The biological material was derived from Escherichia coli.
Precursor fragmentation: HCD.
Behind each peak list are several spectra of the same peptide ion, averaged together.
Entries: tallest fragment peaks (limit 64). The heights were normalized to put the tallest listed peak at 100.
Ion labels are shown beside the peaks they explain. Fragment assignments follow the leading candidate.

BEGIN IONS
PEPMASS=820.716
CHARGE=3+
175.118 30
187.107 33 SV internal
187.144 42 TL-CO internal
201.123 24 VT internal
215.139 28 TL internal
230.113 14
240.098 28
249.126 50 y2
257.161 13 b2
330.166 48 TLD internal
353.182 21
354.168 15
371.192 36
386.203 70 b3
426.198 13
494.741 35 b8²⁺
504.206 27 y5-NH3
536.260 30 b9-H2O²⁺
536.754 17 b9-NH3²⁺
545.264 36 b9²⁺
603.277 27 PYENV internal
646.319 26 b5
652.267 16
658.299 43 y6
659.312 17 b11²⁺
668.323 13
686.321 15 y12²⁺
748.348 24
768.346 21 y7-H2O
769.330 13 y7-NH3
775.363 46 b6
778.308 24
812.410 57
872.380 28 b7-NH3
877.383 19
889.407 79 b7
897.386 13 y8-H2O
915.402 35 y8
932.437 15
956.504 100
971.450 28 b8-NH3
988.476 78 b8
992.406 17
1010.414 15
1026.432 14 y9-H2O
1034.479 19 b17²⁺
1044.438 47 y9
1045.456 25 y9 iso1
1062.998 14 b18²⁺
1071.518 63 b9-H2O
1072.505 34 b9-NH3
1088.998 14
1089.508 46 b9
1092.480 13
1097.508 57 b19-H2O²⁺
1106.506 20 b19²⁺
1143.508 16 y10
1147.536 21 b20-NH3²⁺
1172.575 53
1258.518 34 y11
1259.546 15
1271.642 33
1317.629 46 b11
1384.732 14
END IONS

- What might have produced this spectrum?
  * KQEPYENVTLDVEEQHQGSVM (prob. 99%)

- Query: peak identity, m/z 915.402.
  m/z 915.402 is labelled y8, which refers to the last 8 residues (EQHQGSVM), charge 1+.